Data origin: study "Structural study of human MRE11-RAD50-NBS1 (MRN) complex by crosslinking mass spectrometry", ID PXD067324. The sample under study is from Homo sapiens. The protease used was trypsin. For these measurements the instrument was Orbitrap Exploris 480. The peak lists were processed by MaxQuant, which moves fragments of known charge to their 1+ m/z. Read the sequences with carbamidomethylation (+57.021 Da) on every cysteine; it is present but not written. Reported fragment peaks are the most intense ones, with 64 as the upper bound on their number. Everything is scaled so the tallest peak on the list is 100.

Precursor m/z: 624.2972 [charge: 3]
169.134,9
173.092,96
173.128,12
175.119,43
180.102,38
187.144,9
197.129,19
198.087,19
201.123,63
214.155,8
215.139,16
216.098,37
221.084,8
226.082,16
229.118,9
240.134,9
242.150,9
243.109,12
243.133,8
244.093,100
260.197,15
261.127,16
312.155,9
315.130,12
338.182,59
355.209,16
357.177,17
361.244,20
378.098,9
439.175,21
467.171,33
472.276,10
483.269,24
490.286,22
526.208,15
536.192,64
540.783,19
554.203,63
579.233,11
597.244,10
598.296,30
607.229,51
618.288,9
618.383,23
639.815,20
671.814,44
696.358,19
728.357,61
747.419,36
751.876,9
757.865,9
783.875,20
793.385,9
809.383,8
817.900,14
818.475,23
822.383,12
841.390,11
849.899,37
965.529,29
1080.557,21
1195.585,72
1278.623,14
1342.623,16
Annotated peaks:
- 173.092: b2+
- 1195.585: y10+
- 728.357: y12++
- 671.814: y11++
- 849.899: y14++
- 747.419: y6+
- 598.296: y10++
- 965.529: y8+
- 483.269: y8++
- 618.383: y5+
- 490.286: y4+
- 1080.557: y9+
- 639.815: y11-CH4SO++
- 783.875: y13-NH3++
- 361.244: y3+
- 540.783: y9++
- 696.358: y12-CH4SO++
- 357.177: N(deam)QL internal
- 1342.623: y11+
- 260.197: y2+
- 817.900: y14-CH4SO++
- 1278.623: y11-CH4SO+
- 315.130: AN(deam)Q internal
- 841.390: y14-NH3++
- 472.276: y4-H2O+
- 378.098: M(ox)N(deam)D internal
- 618.288: precursor-H2O+++
Best hit: TAN(deam)QLM(ox)N(deam)DFAEKETLK
Match confidence: medium, 70%
Runners-up: TANQ(deam)LM(ox)N(deam)DFAEKETLK (very low, 25%)
From protein: DNA repair protein RAD50 (RAD50, Q92878)
Protein positions: 410-425
Taxon: Homo sapiens